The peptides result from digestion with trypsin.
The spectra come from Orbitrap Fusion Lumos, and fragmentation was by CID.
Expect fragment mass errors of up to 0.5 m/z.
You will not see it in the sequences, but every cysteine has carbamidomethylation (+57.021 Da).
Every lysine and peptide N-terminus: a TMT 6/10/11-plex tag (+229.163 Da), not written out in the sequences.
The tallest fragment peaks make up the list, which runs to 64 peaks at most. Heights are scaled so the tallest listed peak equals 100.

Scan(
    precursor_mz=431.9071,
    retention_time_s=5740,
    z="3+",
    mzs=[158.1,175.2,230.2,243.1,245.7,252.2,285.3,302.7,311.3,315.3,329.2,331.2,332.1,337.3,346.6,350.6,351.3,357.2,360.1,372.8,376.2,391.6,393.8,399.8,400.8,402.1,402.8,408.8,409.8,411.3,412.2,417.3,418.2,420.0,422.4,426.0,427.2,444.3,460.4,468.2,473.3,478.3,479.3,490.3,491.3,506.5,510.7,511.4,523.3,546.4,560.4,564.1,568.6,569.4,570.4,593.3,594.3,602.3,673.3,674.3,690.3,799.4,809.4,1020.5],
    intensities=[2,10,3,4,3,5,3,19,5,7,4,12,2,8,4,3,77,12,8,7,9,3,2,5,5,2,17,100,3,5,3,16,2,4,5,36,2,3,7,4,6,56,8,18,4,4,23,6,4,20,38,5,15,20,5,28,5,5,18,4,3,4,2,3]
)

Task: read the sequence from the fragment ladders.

Precursor: m/z 431.9071; charge: 3+; neutral mass: 1292.699 Da.

y ladder, starting at 19.018 for water plus a proton, read from the C-terminus:
y1 175.2: +156.2 = R
y ion 331.2: +156.0 = a gap that fits R, or G + V (order open)
y ion 478.3: +147.1 = F
y ion 593.3: +115.0 = D
y ion 809.4: +216.1 = a gap that fits D + T, or E + S (order open)
Subtracting the last y ion from MH+: 484.3 = a gap that fits R + V, after taking off the terminal +229.16 (order open)

b-ion series, N-terminus onward, starting at 1.007 (a proton):
b1 329.2: +328.2 = V with the terminal +229.16
b ion 1020.5: +691.3 = an unread stretch
How far from the last b ion to MH+ minus water? 255.2 = a gap that fits R + V (order open)

Given the precursor mass, the b ion at 329.2 and the y ion at 809.4 break bonds that are 156.1 apart: R
Given the precursor mass, the b ion at 1020.5 and the y ion at 331.2 break bonds that are 57.0 apart: G
Given the precursor mass, the b ion at 1020.5 and the y ion at 175.2 break bonds that are 99.0 apart: V

Combined: VR[216.1]DFGVR. These steps give only the mass of each gap.

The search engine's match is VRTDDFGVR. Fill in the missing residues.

216.1 Da is TD, whose residues add up to 216.075.
Total: 1292.704 Da calculated, 1292.699 Da from the precursor.

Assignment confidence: 0.99
Fragment assignments: y1-NH3 158.1, y1 175.2, b1 329.2, y3 331.2, b4 2+ 351.3, b5 2+ 408.8, p-H2O 3+ 426.0, y4 478.3, y4 isotope 479.3, b7 2+ 510.7, b8 2+ 560.4, b3-NH3 569.4, b3-NH3 isotope 570.4, y5 593.3, y5 isotope 594.3, y7 809.4, b7 1020.5